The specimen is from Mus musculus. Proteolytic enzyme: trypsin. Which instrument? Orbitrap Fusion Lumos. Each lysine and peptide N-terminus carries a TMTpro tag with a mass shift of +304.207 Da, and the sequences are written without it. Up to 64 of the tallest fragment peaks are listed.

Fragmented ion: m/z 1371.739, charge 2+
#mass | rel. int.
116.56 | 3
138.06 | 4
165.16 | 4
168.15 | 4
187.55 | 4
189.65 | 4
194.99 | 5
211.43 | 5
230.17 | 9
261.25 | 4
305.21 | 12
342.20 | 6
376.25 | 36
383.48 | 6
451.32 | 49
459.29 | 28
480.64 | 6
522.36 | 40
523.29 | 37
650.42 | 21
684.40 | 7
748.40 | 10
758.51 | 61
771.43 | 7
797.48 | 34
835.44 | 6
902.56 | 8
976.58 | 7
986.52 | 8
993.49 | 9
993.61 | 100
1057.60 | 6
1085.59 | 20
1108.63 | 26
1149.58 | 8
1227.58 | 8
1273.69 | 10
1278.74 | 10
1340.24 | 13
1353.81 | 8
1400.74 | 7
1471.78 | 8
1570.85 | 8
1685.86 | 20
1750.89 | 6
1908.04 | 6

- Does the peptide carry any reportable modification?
  Yes; oxidation on M2.

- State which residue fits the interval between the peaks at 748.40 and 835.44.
  They sit 87.04 apart, and that matches serine (S) (residue mass 87.03).

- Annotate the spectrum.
  y1 +K at 451.32, y2 +A at 522.36, y3 +Q at 650.42, y4 +F at 797.48, y6 +PV at 993.61, y7 +D at 1108.63, y9 +AV at 1278.74, y16 at 1908.04, b1 +A at 376.25, b2 +M[Oxidation] at 523.29, b4 +PQ at 748.40, b5 +S at 835.44, b7 +GT at 993.49, b9 +GV at 1149.58, y6-17 at 976.58, b2-64 at 459.29, b4-64 at 684.40, b5-64 at 771.43, b8-64 at 986.52, b9-64 at 1085.59, b12-64 at 1400.74, b13-64 at 1471.78, b14-64 at 1570.85, b15-64 at 1685.86, intact tag at 305.21

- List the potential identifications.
  AM[Oxidation]PQSGTGVSVEAVDPVFQAK
Chance of being right: 99%

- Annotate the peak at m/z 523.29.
  m/z 523.29 is identified as b2, representing the first 2 residues (AM), charge 1+.